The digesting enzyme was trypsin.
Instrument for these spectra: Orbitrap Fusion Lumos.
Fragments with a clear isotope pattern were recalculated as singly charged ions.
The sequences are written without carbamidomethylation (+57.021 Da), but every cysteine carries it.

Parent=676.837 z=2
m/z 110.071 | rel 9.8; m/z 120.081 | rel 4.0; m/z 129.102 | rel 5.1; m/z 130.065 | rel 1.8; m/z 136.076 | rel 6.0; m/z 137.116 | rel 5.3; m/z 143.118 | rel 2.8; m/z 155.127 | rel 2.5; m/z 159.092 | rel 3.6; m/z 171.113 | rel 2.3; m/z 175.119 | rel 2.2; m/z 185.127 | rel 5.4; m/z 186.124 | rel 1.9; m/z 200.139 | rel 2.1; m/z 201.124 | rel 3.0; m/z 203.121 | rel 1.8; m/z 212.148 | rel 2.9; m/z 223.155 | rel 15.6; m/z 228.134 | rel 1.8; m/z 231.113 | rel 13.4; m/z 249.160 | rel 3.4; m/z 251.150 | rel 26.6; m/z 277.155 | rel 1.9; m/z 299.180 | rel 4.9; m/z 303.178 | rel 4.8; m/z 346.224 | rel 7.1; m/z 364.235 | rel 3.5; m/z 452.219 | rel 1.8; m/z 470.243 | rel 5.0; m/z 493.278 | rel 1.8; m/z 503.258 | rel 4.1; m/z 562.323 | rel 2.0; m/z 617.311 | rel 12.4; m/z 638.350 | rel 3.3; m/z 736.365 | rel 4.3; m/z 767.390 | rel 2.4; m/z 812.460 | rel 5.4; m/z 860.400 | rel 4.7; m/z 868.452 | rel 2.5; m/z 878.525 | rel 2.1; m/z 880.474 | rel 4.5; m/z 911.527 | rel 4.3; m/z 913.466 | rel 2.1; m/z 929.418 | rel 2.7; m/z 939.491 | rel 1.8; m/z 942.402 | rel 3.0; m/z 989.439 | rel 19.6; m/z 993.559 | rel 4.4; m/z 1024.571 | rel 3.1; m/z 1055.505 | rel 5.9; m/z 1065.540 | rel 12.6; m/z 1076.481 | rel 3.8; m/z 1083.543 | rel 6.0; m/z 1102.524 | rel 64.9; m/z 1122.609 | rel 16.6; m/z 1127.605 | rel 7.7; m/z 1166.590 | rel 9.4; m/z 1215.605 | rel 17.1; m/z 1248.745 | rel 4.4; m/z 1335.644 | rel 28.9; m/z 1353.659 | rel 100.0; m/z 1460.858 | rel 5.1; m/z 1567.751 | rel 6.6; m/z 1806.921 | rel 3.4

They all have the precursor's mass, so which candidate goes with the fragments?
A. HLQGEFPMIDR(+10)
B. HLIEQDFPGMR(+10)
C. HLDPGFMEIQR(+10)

Best fit: B
Matching b and y ions: 4 for A, 11 for B and 4 for C.

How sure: secure, 99%
Peak identities: 185.13 y1, 470.24 y4, 617.31 y5, 860.40 y7, 989.44 y8, 1102.52 y9, 1215.61 y10, 251.15 b2, 364.24 b3, 493.28 b4, 736.37 b6, 346.22 b3-H2O, 223.16 a2, 110.07 immonium H, 120.08 immonium F